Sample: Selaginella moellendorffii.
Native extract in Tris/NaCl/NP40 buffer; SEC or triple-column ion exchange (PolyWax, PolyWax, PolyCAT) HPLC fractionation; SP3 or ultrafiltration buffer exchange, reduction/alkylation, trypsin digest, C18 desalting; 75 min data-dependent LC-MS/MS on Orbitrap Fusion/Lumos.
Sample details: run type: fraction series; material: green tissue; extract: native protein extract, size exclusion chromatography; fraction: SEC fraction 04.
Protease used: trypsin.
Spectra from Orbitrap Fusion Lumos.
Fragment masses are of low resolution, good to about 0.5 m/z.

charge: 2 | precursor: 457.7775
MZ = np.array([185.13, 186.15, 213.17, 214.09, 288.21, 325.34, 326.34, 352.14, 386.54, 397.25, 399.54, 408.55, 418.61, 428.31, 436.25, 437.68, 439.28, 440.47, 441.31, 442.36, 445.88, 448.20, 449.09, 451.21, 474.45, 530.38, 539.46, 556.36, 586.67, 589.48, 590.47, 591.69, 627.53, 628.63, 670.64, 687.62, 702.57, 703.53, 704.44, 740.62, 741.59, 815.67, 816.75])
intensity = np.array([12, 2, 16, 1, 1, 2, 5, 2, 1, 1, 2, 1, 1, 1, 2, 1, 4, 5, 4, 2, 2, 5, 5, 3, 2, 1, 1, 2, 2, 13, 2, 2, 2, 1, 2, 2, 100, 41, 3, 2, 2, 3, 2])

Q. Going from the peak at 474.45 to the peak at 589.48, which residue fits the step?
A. The residue matching the gap of 115.03 is aspartate (D), residue mass 115.03.

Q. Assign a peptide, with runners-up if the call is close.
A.
1. VILDWIR (prob. 0.99)

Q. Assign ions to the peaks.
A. {"y5": 702.57, "y5 isotope": 703.53, "b2": 213.17, "y4": 589.48, "a2": 185.13, "prec-H2O++": 449.09, "b3": 326.34, "y6": 815.67, "y4 isotope": 590.47, "y3": 474.45, "y6 isotope": 816.75}

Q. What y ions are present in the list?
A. y3, y4, y5 and y6.

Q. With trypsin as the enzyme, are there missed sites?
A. Zero missed sites.

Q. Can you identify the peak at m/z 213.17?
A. That peak, m/z 213.17, is b2: the first 2 residues (VI), charge 1+.

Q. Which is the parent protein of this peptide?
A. Uncharacterized protein (SELMODRAFT_438544, D8QWN6), residues 652 to 658 (other genes whose proteins hold it: 1).